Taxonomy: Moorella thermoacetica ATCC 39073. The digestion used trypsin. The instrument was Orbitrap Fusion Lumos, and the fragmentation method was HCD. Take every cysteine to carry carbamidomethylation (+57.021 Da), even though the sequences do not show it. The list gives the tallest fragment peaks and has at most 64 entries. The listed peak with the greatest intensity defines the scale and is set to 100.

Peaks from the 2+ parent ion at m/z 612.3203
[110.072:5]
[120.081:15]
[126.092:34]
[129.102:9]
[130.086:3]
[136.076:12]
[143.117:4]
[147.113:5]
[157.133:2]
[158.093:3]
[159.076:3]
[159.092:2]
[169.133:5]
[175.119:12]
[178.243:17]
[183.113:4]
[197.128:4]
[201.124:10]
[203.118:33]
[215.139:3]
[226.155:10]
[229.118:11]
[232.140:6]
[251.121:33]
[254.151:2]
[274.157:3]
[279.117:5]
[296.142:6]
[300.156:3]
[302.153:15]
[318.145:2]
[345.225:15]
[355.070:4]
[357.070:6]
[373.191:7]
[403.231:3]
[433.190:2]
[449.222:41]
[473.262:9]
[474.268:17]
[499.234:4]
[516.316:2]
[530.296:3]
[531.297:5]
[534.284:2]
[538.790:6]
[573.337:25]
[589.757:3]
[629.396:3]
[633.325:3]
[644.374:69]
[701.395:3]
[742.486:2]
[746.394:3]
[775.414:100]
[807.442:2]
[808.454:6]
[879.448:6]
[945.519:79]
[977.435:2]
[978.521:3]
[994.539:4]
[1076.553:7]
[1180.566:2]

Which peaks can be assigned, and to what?
175.12 (y1 +R); 232.14 (y2 +G); 345.23 (y3 +L); 474.27 (y4 +E); 573.34 (y5 +V); 644.37 (y6 +A); 775.41 (y7 +M); 945.52 (y8 +K[+42.0106]); 473.26 (y8++); 1076.55 (y9 +M); 279.12 (b2 +FM); 449.22 (b3 +K[+42.0106]); 158.09 (y1-NH3); 251.12 (a2); 201.12 (internal VE-CO); 229.12 (internal VE); 274.16 (internal MK[+42.0106]-CO); 300.16 (internal AVE); 302.15 (internal MK[+42.0106]); 373.19 (internal K[+42.0106]MA); 120.08 (Imm-F); 126.09 (Imm-K(ac)-NH3); 143.12 (Imm-K(ac))

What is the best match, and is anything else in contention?
1. FMK[+42.0106]MAVELGR (0.90)